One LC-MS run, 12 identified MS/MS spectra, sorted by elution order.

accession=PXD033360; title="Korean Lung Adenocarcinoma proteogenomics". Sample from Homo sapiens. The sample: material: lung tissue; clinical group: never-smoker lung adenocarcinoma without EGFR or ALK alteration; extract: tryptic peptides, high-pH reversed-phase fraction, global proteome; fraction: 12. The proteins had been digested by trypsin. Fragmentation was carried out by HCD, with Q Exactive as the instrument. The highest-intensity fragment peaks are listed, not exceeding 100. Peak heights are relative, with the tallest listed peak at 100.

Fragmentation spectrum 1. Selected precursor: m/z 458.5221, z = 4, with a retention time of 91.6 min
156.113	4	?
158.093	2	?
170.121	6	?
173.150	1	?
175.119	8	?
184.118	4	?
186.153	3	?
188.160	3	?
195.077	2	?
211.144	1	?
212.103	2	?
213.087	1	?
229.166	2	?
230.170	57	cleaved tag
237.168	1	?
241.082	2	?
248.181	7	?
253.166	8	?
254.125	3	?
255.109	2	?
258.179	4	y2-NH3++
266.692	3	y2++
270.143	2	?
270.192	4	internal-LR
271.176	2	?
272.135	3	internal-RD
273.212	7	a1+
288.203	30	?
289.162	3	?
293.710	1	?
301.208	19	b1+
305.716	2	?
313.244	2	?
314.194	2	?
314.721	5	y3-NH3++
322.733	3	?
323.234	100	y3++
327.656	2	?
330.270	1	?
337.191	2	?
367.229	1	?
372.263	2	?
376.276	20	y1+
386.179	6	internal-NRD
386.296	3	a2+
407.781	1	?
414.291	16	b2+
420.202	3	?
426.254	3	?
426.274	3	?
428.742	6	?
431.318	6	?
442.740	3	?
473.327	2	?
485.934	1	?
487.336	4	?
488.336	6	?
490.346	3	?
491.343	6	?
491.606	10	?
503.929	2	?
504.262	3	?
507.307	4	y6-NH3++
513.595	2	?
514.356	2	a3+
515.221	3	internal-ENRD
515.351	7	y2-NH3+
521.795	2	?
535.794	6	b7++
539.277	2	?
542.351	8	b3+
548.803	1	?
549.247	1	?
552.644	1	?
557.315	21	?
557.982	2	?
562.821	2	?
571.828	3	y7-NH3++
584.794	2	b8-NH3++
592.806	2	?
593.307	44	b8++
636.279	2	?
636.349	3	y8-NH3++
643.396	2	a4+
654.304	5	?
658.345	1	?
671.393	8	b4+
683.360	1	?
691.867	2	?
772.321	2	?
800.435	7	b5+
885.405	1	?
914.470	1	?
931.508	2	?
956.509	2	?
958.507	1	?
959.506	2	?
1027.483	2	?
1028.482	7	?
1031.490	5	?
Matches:
1) (tmt)-ALQEENRDLRK(tmt) isolated at M+1 | 0.99

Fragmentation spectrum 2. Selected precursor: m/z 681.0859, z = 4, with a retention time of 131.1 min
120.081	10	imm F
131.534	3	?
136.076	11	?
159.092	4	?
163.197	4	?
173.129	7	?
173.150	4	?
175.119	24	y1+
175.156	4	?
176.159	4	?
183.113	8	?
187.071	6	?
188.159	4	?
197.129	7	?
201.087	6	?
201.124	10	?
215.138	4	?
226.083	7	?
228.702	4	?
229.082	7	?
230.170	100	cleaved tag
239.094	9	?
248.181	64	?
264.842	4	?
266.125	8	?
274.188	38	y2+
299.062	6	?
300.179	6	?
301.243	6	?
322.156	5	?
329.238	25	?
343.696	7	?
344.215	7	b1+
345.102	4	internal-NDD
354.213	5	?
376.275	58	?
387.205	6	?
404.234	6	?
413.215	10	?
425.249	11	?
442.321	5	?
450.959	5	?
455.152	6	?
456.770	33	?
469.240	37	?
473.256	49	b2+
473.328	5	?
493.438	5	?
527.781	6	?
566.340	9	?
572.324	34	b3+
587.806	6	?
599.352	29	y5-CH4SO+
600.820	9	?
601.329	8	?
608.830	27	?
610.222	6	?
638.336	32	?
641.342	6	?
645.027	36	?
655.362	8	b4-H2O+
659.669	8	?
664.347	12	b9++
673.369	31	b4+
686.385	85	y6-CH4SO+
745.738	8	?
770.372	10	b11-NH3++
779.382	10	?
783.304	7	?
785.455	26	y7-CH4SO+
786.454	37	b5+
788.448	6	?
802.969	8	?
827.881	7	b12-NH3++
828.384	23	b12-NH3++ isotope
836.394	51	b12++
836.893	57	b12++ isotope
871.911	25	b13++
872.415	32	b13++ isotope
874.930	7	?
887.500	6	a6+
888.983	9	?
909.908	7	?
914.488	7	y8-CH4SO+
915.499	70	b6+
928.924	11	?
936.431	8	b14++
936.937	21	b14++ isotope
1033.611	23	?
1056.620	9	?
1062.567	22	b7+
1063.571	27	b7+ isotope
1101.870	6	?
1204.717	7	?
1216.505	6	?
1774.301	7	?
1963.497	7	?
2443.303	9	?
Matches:
1) (tmt)-NEVTLEFHQNDDAEVSLM(ox)EVR isolated at M+1 | 0.90

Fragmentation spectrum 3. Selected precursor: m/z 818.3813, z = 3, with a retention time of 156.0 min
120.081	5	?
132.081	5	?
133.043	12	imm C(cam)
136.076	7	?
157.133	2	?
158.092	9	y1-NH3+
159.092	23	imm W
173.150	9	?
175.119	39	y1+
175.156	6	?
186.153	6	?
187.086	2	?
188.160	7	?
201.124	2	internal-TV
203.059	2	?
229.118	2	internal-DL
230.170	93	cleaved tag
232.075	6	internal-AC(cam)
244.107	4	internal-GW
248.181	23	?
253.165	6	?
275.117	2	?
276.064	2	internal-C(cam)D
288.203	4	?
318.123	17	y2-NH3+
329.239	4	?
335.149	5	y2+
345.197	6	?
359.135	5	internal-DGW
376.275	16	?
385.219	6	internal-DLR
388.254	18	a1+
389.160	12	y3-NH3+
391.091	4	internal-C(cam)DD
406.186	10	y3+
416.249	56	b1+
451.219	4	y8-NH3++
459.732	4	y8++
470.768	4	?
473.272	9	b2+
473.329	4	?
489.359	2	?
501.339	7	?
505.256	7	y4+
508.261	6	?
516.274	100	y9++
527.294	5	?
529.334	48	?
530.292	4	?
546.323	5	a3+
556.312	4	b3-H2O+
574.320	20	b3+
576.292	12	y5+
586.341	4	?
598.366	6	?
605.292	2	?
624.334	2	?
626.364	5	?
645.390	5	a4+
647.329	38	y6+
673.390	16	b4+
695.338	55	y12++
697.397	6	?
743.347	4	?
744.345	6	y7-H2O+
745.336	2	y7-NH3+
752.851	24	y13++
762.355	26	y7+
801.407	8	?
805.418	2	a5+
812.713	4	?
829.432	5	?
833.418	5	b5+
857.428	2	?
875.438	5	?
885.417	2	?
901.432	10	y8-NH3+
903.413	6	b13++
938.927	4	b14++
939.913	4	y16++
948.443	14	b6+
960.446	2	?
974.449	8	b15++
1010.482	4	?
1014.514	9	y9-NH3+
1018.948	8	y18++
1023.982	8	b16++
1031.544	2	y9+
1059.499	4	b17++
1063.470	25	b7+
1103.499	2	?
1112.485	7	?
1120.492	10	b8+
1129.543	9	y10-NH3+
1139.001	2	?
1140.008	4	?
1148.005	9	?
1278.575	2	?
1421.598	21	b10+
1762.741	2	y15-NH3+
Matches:
1) (tmt)-WGTVC(cam)DDGWDLRDAAVAC(cam)R isolated at M+1 | 0.99

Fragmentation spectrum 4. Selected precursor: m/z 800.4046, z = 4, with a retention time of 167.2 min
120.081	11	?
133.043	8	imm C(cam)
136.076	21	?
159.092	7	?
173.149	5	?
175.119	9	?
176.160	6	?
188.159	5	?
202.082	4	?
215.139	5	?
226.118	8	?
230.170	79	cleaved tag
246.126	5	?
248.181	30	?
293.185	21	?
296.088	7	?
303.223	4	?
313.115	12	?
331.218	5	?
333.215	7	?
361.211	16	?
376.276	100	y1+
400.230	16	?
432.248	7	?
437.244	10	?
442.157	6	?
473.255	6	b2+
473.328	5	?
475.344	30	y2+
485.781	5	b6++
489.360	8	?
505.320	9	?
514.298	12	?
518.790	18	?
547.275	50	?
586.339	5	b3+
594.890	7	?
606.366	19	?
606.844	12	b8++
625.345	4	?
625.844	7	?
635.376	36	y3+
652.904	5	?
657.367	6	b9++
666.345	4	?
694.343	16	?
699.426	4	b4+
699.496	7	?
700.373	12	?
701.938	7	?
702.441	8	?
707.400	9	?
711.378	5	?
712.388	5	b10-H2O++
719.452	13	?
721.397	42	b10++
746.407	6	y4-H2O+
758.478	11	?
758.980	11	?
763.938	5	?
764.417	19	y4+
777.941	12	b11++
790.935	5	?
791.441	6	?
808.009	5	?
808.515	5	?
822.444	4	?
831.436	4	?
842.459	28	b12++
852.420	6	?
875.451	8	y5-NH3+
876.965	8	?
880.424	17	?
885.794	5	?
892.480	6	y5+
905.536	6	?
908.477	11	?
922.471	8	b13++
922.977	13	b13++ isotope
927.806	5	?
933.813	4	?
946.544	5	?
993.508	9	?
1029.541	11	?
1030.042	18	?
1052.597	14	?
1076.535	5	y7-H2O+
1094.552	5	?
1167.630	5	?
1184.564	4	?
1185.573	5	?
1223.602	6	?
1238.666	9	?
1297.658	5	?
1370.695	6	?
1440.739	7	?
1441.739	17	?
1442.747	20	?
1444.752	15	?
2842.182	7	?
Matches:
1) (tmt)-NELIRDLETQIEC(cam)LM(ox)SDQEC(cam)VK(tmt) isolated at M+1 | 0.99

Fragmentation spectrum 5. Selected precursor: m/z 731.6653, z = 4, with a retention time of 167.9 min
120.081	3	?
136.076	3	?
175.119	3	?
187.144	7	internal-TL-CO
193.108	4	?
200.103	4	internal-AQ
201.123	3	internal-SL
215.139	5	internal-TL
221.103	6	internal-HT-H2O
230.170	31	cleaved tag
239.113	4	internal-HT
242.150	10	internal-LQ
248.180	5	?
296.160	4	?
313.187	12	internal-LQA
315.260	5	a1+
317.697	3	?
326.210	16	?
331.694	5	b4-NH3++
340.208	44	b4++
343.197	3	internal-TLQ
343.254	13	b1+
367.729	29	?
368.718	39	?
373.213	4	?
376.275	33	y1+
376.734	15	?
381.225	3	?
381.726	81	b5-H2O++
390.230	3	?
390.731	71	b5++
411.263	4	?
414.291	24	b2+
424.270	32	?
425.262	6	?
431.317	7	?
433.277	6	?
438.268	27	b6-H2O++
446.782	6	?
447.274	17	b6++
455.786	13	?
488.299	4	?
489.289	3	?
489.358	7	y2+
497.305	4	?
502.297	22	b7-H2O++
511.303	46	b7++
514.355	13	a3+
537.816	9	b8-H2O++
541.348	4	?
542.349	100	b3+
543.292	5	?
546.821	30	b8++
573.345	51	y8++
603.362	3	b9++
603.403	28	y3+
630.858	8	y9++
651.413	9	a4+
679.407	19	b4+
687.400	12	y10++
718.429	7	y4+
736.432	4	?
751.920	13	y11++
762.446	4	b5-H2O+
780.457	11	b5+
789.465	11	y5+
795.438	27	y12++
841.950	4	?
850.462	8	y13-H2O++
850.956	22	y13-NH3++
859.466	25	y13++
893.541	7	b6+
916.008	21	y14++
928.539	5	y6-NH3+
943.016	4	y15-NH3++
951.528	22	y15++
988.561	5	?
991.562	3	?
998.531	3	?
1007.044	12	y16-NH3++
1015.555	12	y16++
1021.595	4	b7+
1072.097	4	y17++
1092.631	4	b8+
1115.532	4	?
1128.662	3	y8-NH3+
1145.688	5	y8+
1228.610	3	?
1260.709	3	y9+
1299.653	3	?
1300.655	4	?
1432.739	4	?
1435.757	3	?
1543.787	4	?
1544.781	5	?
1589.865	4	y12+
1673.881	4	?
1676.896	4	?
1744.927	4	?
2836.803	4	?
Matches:
1) (tmt)-LAQHTLQALQSELDSLRADNIK(tmt) isolated at M+1 | 0.99

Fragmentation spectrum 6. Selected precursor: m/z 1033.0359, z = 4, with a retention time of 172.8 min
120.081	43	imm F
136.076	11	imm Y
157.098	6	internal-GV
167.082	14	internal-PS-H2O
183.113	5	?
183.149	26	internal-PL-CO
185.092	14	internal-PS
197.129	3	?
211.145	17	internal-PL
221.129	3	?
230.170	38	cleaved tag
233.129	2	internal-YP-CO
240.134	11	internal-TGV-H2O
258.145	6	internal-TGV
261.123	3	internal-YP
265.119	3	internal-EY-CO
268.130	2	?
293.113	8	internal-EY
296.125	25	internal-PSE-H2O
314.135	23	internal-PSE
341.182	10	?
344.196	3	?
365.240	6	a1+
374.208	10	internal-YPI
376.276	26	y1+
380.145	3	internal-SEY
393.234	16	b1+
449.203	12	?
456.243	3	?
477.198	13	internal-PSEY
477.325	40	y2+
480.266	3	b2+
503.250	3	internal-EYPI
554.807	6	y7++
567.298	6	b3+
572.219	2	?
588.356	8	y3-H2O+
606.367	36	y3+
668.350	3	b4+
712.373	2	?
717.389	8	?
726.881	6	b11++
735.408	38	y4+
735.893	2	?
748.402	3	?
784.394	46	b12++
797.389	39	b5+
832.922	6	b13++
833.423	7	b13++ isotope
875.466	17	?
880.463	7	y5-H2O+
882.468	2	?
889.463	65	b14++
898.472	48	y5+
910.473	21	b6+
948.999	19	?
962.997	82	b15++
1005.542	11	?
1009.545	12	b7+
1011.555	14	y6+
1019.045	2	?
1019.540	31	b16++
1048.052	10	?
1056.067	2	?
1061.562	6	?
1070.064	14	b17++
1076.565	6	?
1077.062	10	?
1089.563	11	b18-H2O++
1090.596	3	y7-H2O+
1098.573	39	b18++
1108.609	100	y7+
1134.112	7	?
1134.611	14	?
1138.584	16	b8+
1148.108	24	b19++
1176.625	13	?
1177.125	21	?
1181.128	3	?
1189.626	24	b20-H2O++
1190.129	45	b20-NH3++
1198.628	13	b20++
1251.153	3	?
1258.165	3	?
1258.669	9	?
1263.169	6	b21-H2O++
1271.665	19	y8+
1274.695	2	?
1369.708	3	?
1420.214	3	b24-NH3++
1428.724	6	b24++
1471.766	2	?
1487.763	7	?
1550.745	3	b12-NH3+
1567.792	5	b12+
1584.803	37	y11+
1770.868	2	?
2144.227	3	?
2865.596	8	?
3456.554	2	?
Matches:
1) (tmt)-YSSTEIVEGTRDPLFLTGVTFPSEYPIYEETK(tmt) isolated at M+2 | 0.99

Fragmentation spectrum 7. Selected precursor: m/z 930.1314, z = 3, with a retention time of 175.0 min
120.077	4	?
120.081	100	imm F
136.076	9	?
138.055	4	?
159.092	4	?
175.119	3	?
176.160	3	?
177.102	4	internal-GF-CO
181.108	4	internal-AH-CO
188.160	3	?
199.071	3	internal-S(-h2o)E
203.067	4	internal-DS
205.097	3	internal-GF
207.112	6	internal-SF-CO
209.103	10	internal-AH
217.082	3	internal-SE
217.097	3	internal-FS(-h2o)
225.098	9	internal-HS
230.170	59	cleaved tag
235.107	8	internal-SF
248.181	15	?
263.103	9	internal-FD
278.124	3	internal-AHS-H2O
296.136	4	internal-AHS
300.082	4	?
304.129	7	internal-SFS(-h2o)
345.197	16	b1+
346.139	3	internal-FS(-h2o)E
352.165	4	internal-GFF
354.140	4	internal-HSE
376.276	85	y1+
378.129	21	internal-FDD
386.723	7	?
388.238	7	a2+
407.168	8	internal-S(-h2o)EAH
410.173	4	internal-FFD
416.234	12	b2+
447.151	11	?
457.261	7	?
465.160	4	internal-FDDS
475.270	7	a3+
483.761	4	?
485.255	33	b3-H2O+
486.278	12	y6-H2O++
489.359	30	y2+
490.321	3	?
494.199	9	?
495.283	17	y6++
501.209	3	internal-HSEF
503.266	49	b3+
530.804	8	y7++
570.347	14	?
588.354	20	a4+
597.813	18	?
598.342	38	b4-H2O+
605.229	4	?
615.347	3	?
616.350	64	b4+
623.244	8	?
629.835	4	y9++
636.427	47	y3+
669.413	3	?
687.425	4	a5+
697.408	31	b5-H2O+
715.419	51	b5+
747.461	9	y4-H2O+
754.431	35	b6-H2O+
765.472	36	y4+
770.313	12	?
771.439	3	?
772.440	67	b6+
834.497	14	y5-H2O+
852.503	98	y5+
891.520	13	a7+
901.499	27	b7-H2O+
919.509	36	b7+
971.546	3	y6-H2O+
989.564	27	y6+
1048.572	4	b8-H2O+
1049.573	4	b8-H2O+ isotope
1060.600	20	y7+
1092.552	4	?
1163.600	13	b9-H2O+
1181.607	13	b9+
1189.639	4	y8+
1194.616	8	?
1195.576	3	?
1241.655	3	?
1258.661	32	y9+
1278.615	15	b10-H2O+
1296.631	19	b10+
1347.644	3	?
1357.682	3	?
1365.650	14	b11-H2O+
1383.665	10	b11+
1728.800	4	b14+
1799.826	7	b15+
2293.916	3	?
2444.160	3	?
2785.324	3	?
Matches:
1) (tmt)-DASIVGFFDDSFS(-h2o)EAHSEFLK(tmt) | 0.85
2) anything else | 0.15

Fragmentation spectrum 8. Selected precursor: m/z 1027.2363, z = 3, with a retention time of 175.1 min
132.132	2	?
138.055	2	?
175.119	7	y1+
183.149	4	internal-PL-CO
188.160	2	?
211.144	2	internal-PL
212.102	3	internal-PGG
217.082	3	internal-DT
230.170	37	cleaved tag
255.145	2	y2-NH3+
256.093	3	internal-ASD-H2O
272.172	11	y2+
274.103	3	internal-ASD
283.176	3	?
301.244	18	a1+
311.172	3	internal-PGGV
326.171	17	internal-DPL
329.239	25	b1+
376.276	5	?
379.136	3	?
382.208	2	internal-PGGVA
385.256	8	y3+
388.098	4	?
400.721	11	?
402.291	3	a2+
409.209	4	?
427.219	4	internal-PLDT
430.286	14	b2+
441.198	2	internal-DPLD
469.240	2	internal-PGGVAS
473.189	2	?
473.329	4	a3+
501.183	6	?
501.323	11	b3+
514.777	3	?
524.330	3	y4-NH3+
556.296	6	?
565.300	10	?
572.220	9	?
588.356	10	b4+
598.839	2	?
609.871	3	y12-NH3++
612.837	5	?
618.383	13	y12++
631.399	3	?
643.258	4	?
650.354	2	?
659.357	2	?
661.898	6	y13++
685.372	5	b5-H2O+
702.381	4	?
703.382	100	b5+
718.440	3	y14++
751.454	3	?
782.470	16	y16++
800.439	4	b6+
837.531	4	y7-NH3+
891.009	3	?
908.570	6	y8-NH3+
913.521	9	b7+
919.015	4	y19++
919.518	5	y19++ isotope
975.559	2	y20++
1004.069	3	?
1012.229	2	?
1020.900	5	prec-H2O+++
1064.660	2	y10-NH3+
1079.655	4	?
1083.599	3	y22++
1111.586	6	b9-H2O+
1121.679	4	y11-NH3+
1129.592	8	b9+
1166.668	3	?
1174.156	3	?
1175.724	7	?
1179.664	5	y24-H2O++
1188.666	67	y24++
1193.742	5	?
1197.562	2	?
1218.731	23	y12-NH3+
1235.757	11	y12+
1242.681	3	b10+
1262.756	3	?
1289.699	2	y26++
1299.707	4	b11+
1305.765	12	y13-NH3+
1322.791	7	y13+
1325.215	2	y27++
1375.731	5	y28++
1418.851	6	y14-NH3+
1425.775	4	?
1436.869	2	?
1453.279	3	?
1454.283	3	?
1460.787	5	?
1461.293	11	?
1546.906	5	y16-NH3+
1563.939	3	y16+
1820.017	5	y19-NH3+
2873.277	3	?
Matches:
1) (tmt)-VTASDPLDTLGSEGALSPGGVASLLRLPR isolated at M+1 | 0.99

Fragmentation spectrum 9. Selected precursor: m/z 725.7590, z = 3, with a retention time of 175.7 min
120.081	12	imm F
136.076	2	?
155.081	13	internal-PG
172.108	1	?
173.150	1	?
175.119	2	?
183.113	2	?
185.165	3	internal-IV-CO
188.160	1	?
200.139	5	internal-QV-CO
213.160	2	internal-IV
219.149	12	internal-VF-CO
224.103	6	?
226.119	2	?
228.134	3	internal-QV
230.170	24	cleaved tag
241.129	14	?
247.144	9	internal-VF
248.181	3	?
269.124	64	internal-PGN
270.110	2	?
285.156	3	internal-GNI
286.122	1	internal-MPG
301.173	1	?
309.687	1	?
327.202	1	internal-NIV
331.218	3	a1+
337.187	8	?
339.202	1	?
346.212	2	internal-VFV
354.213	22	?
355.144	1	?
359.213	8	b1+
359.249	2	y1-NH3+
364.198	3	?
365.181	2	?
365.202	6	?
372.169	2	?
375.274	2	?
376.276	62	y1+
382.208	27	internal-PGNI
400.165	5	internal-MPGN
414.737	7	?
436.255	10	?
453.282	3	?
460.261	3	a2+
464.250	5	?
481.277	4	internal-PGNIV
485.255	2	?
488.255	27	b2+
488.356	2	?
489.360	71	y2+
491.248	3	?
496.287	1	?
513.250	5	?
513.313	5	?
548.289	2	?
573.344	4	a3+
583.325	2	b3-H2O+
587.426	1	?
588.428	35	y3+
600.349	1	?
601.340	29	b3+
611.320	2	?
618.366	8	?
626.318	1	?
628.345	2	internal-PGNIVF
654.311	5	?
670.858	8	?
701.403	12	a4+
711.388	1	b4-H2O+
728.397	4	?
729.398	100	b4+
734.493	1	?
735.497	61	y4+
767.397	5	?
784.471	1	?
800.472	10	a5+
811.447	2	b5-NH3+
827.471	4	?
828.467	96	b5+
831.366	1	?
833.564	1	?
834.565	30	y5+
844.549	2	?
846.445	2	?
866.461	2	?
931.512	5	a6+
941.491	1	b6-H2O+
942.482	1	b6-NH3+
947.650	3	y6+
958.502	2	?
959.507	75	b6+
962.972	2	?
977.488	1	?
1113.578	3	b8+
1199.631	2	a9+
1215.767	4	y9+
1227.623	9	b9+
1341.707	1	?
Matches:
1) (tmt)-EELQVMPGNIVFVLK(tmt) isolated at M+1 | 0.99

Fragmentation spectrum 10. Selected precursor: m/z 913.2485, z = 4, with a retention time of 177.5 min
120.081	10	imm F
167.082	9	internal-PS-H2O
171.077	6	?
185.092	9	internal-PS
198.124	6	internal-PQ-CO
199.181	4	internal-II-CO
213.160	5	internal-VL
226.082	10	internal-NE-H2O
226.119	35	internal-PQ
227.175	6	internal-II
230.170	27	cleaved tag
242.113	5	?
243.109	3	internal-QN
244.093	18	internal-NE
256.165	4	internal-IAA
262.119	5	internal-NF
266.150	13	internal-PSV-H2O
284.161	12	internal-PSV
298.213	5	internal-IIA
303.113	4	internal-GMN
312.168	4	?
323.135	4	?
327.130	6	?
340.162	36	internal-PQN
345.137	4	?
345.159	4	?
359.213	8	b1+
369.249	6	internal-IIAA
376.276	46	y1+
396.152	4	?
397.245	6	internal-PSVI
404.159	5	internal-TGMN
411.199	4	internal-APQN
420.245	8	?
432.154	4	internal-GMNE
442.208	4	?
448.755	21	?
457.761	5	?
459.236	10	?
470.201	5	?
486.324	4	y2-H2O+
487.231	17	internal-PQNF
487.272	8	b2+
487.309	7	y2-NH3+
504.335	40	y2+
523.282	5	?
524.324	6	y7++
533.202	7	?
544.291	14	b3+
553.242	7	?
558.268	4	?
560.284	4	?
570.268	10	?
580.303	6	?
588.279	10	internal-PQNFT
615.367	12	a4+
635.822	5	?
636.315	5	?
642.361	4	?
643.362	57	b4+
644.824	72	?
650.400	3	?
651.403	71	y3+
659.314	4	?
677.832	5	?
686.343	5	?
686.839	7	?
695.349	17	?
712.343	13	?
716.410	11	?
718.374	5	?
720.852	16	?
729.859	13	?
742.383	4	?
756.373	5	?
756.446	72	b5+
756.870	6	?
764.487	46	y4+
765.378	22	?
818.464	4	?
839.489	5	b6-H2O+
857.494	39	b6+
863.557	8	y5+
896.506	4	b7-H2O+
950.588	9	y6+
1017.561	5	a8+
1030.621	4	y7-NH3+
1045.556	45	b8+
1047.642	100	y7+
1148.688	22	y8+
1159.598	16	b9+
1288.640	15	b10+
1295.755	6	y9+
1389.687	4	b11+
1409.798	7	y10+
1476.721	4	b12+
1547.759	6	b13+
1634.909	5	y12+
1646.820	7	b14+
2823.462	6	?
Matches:
1) (tmt)-EQGVLTGMNETSAVIIAAPQNFTPSVIFQK(tmt) isolated at M+1 | 0.99

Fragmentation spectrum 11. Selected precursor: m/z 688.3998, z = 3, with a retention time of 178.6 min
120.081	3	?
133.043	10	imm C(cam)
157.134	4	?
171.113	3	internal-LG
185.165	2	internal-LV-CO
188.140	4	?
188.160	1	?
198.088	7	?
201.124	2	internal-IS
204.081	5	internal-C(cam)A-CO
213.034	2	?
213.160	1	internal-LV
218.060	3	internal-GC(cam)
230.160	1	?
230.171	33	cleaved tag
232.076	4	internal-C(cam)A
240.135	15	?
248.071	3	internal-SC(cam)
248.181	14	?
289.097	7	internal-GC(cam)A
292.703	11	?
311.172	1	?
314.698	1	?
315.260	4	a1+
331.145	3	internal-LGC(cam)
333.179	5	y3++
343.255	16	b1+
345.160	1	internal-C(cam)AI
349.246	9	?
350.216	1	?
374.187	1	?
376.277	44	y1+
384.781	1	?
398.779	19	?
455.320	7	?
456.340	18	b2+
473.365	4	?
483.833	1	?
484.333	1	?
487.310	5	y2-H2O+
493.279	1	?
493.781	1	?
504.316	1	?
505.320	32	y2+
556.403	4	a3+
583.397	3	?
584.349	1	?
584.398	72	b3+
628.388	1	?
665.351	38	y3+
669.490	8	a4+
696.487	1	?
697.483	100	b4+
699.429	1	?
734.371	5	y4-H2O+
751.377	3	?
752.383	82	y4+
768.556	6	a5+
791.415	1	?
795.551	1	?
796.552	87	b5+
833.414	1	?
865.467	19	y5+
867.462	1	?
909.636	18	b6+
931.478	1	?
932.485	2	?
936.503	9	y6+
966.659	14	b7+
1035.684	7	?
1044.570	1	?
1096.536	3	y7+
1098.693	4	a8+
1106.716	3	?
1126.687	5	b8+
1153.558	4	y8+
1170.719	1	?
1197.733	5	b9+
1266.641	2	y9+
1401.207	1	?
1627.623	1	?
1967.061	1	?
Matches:
1) (tmt)-LLQLVLGC(cam)AISC(cam)EK(tmt) isolated at M+1 | 0.99

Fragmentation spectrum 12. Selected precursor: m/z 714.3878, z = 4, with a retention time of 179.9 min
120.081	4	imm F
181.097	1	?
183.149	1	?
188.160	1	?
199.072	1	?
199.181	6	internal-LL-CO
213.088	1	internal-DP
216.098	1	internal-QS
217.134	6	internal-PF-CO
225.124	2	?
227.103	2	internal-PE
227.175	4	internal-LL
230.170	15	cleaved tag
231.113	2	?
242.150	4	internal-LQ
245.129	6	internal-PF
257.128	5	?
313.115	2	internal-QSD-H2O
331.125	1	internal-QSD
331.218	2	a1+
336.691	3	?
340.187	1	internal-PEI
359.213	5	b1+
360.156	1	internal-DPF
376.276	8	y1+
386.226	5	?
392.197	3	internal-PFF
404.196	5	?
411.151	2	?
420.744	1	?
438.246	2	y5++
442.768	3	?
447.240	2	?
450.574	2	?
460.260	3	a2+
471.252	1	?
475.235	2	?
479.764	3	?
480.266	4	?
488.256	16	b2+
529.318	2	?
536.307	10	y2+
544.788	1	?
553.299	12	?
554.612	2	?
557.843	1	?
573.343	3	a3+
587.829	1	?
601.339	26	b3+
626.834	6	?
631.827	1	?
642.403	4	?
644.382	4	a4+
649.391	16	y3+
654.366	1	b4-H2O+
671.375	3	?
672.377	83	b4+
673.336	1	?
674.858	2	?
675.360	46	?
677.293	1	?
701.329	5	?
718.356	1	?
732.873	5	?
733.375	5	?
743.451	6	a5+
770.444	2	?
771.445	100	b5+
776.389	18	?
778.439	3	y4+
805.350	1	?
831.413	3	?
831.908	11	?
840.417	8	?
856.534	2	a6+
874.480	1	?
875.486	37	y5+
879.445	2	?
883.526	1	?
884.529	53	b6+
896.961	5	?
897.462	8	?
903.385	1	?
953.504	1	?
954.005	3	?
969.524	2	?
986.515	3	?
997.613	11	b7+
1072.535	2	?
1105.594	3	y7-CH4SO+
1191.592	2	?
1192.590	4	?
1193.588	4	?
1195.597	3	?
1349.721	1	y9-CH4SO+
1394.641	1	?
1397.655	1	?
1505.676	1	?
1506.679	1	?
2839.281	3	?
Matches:
1) (tmt)-EELAVLLLQSDPFFM(ox)PEIC(cam)K(tmt) isolated at M+1 | 0.90
2) (tmt)-EELAVLLLQSDP(ox)FFMPEIC(cam)K(tmt) isolated at M+1 | 0.10
These differ only in where the modification sits.